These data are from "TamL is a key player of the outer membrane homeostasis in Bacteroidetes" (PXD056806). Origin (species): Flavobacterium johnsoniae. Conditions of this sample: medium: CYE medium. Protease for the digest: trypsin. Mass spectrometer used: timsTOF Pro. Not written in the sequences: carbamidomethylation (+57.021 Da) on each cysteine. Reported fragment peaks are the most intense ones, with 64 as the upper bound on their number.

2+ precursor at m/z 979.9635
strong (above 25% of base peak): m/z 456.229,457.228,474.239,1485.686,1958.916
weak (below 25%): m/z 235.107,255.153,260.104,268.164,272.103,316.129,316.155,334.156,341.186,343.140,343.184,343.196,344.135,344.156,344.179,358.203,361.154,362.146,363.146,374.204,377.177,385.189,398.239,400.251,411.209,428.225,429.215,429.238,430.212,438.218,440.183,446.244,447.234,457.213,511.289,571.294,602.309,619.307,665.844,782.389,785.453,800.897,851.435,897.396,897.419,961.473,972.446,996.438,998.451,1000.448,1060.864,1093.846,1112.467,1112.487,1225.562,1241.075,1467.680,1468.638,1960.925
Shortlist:
  AGMTIPYLNTDYELSDR	0.99
PTMs: none | Monoisotopic mass: 1957.9091 Da | Error: +1.7 ppm | Backbone bonds with an ion: 10 of 16 | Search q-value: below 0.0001 | Organism: Flavobacterium johnsoniae
Ions assigned: 260.104 -> b3, 343.140 -> b4-H2O, 361.154 -> b4, 377.177 -> y3, 446.244 -> a5, 456.229 -> b5-H2O, 474.239 -> b5, 571.294 -> b6, 619.307 -> y5, 897.396 -> y7, 961.473 -> b9, 998.451 -> y8, 1112.487 -> y9, 1225.562 -> y10, 1467.680 -> y12-H2O, 1468.638 -> y12-NH3, 1485.686 -> y12, 1958.916 -> p